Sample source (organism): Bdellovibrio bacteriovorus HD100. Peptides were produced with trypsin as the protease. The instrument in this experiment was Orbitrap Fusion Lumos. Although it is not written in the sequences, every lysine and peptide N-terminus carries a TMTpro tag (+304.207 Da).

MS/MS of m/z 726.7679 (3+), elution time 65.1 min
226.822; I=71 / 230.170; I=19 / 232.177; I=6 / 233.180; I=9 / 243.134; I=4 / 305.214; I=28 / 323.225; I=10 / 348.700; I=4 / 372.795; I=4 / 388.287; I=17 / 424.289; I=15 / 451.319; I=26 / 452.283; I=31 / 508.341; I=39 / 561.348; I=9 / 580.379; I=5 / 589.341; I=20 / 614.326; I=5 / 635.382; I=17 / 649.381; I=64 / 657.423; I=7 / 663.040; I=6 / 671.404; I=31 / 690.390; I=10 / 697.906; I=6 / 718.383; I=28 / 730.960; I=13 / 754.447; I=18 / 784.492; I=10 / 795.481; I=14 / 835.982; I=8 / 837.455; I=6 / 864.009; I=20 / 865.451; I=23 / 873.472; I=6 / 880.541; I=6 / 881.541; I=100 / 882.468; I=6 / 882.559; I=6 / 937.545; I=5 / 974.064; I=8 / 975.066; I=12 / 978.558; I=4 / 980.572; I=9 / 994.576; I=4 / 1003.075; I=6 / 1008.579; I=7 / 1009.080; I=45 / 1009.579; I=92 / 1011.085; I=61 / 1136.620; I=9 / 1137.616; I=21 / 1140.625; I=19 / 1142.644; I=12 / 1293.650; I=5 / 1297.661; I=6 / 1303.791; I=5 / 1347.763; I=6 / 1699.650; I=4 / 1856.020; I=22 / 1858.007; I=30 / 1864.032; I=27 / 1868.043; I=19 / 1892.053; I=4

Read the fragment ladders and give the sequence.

Converting the precursor at m/z 726.7679 (3+) to neutral mass gives 2177.282 Da.

We read the y series from the C-terminus, starting from water plus a proton (19.018):
y1 451.319: +432.301 = K(+304.21)
y2 508.341: +57.022 = G
y3 671.404: +163.063 = Y
y4 784.492: +113.088 = L/I
y5 881.541: +97.049 = P
Going from the last y ion to the whole peptide (MH+): 1296.75 = a stretch that the mass alone does not identify

b series, read from the N-terminus, beginning at a proton (1.007):
b1 452.283: +451.276 = F with the terminal +304.21
b2 589.341: +137.058 = H
b3 718.383: +129.042 = E
b4 865.451: +147.068 = F

Joining the ladders at b 865.451 and y 881.541: 432.30 = K(+304.21)

Calculated mass 2177.282 Da; matched peptide FHEFKPLYGK. Note that the steps do not separate L from I.

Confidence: very high
Peak identities: 305.214 (intact tag) | 424.289 (a1) | 451.319 (y1) | 452.283 (b1) | 508.341 (y2) | 561.348 (a2) | 580.379 (internal FK) | 589.341 (b2) | 649.381 (b5++) | 657.423 (y6++) | 671.404 (y3) | 690.390 (a3) | 697.906 (b6++) | 718.383 (b3) | 730.960 (y7++) | 754.447 (b7++) | 784.492 (y4) | 795.481 (y8++) | 835.982 (b8++) | 837.455 (a4) | 864.009 (y9++) | 865.451 (b4) | 881.541 (y5)